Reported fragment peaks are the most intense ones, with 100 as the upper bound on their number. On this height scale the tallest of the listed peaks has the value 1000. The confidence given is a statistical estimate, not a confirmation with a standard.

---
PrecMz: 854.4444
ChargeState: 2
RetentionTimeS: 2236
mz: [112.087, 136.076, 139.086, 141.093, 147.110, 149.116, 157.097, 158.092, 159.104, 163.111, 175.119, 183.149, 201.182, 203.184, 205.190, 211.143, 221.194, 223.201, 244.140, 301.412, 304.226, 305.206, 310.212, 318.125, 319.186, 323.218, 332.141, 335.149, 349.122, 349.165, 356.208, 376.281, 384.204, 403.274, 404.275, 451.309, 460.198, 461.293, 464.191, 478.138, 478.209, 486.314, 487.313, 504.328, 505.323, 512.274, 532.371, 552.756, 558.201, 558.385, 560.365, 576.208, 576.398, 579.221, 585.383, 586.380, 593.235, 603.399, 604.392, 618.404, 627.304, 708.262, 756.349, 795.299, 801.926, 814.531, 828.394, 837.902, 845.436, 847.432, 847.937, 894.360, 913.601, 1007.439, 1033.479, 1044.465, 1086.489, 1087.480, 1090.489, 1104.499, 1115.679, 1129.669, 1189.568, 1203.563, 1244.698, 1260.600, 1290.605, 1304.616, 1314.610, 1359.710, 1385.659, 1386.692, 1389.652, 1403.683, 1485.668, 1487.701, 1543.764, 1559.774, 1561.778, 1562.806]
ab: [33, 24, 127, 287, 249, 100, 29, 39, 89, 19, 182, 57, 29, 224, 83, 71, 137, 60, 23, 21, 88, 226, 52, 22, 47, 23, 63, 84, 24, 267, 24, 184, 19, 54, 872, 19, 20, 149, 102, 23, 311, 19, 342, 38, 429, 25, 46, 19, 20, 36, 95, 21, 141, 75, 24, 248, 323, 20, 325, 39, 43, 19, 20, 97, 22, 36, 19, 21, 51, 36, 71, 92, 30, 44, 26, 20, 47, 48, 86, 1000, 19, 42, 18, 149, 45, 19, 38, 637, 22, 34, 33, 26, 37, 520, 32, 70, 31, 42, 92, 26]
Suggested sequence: no reliable match
Precursor neutral mass: 1706.874 Da

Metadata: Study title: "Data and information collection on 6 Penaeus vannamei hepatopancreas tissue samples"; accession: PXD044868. Source species: Penaeus vannamei. Sample conditions: material: hepatopancreas; treatment: white spot syndrome virus infection; time: 12 h post infection. The proteins underwent trypsin digestion. Measurements were performed with Q Exactive HF as the instrument.